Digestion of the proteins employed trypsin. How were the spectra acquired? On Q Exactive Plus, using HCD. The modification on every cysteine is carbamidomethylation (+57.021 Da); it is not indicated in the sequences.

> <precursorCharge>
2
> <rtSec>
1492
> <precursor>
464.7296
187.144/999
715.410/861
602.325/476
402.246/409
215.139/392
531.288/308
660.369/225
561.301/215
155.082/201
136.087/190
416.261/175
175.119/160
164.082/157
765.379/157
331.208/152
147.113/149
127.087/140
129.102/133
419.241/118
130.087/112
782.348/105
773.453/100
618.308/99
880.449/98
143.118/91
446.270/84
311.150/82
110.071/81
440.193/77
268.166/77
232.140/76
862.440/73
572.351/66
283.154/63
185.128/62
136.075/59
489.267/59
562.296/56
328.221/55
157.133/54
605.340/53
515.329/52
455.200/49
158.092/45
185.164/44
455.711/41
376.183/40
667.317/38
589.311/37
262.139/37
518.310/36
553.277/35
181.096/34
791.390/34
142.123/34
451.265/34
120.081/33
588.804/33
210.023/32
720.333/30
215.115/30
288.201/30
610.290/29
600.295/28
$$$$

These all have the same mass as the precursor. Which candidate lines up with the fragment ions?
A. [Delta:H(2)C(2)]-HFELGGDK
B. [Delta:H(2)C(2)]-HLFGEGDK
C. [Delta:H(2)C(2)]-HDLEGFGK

Selected: A, [Delta:H(2)C(2)]-HFELGGDK. Matched b and y ions per candidate: 12 for A, 7 for B and 4 for C.

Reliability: 85%
Annotated peaks: {"y_1": 147.11, "y_2": 262.14, "y_4": 376.18, "y_5": 489.27, "y_6": 618.31, "y_7": 765.38, "b_1": 164.08, "b_2": 311.15, "b_3": 440.19, "b_4": 553.28, "b_6": 667.32, "b_7": 782.35, "y_1-H2O": 129.10, "y_1-NH3": 130.09, "y_6-H2O": 600.30, "a_1": 136.09, "a_2": 283.15, "immonium H": 110.07, "immonium F": 120.08}